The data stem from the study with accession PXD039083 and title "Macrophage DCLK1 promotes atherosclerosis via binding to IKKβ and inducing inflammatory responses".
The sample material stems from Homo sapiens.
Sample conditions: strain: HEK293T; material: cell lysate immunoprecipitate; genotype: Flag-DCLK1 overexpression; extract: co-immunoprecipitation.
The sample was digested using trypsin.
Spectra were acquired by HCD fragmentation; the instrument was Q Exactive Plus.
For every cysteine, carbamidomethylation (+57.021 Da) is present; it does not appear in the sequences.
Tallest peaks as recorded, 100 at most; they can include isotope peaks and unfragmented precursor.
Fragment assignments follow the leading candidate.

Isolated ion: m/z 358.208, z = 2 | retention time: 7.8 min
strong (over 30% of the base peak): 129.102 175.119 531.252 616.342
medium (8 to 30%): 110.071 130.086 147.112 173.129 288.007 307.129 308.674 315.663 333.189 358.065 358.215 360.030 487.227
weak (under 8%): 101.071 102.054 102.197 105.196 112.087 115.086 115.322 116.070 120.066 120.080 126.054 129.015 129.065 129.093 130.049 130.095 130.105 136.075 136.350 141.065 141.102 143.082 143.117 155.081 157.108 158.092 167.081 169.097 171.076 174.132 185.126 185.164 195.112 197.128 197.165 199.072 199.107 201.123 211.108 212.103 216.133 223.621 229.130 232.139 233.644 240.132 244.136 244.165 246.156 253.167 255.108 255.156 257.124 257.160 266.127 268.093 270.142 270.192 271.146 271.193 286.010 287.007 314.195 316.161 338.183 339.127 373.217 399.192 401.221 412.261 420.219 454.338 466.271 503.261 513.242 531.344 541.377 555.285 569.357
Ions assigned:
imm. R-17: 112.09
y1-18: 157.11
y1-17: 158.09
y1: 175.12
b2: 197.13
y2: 232.14
y6^2: 308.67
y3-17: 316.16
y3: 333.19
y4: 420.22
y6: 616.34
Peptide call: VPVSTGR (confidence 95%)
Modified residues: none
Formula: C30H54N10O10
Intensity explained: 23%
Bond coverage: 6 of 6
Source protein: Epiplakin (EPPK1, P58107)
Taxon: Homo sapiens
Order not shown by the fragments: none